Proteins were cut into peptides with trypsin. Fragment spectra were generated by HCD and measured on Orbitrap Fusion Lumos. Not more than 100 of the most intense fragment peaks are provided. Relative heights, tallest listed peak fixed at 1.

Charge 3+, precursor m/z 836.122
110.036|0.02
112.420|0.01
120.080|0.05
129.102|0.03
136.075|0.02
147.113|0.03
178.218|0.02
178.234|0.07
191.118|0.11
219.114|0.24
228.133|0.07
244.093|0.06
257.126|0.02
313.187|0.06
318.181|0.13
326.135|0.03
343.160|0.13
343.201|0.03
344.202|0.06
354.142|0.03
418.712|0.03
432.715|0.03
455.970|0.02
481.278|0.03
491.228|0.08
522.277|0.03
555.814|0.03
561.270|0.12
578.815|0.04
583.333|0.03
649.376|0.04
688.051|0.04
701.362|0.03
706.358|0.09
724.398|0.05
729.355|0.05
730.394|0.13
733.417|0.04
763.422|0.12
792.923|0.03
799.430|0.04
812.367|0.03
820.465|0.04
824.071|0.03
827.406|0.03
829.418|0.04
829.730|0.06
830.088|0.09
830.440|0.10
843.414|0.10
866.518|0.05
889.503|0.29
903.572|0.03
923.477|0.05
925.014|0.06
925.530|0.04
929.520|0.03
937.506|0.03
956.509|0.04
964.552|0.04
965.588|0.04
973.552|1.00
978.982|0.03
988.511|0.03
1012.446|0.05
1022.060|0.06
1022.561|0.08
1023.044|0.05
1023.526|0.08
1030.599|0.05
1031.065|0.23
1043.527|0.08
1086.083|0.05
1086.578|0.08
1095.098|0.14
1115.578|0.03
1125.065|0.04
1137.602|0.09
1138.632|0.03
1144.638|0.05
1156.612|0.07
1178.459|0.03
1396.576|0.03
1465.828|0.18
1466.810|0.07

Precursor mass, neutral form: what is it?
2505.344 Da, from (m/z − 1.00728) × 3.

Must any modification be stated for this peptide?
No.

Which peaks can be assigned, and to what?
[(147.113, "y1 +K"), (706.358, "y7"), (843.414, "y8 +H"), (956.509, "y9 +L"), (1043.527, "y10 +S"), (522.277, "y10^2"), (1156.612, "y11 +L"), (578.815, "y11^2"), (1465.828, "y14 +PLV"), (733.417, "y14^2"), (889.503, "y17^2 +PSK"), (925.014, "y18^2 +A"), (973.552, "y19^2 +P"), (1031.065, "y20^2 +D"), (1095.098, "y21^2 +Q"), (1144.638, "y22^2 +V"), (763.422, "y22^3"), (219.114, "b2 +AF"), (318.181, "b3 +V"), (561.270, "b5 +QD"), (729.355, "b7 +PA"), (929.520, "b18^2"), (1022.561, "b19^2 +W"), (129.102, "y1-H2O"), (724.398, "y14-H2O^2"), (964.552, "y19-H2O^2"), (1022.060, "y20-H2O^2"), (1086.083, "y21-H2O^2"), (1086.578, "y21-NH3^2"), (1023.526, "b10-H2O"), (191.118, "a2"), (701.362, "a7"), (830.440, "precursor-NH3^3"), (244.093, "int QD"), (313.187, "int PSK"), (481.278, "int PAPSK"), (120.080, "imm(F)")]

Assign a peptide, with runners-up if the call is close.
1) AFVQDPAPSKPLVLSLHGWTGTGK	almost certain, 99%